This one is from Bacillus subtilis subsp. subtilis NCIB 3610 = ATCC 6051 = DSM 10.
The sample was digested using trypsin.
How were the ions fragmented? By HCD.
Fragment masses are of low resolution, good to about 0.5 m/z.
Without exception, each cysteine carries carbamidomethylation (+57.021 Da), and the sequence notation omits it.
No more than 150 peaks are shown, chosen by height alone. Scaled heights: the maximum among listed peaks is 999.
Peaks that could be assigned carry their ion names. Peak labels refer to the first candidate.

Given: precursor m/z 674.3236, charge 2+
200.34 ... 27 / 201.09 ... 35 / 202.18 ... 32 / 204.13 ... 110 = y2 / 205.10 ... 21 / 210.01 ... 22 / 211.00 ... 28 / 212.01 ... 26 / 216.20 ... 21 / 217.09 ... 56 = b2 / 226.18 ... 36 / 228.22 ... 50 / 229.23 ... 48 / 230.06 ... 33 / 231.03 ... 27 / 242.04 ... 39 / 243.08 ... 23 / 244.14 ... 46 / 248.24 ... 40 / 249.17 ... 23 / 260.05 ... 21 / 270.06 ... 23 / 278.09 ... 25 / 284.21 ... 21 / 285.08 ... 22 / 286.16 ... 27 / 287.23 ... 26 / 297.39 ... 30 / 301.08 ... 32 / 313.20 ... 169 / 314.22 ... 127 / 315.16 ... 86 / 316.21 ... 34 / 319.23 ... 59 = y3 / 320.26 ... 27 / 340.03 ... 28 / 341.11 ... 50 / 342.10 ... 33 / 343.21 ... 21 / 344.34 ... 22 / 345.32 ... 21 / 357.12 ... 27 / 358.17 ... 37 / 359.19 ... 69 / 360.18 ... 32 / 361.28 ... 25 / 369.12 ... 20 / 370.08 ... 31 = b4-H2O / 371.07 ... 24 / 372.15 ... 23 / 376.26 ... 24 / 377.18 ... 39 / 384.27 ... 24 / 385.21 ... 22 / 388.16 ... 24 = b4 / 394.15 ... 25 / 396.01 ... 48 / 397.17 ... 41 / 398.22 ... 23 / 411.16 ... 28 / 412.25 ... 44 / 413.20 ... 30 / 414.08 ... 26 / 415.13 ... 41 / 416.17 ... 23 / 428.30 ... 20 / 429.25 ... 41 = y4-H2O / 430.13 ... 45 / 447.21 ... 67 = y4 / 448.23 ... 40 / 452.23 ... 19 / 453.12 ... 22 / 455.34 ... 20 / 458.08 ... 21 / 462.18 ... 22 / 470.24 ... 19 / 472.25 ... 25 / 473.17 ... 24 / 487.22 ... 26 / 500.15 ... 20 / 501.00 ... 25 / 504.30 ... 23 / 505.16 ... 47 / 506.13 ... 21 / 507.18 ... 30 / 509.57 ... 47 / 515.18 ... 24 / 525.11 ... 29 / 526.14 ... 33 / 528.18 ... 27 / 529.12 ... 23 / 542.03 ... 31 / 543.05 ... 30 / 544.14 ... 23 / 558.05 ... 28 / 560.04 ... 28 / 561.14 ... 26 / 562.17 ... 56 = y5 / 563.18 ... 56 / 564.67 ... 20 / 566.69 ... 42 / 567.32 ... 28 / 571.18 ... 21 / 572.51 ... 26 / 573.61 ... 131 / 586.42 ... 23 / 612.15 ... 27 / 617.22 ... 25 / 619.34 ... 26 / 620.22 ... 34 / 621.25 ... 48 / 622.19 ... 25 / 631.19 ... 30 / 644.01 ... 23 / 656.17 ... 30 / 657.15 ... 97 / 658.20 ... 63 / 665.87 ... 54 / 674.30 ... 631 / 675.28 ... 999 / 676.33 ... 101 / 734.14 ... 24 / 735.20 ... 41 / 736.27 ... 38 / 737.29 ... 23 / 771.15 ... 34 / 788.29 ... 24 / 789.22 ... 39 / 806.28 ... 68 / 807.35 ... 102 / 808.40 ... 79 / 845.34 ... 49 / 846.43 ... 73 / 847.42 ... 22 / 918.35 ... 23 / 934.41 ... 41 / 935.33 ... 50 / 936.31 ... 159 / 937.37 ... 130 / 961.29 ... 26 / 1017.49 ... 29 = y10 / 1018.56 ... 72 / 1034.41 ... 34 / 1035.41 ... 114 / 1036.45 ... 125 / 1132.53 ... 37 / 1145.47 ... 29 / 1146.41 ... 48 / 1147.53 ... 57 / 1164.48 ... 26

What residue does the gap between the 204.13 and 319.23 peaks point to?
A residue mass of 115.03, that of aspartate (D), matches the observed gap of 115.10.

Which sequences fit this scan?
1. DTNGDGILDKDGK (99%)

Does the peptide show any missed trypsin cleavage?
1 (after K10).

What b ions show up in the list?
b2 and b4.

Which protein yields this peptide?
Oligopeptide-binding protein AppA (appA, P42061), residues 369 to 381.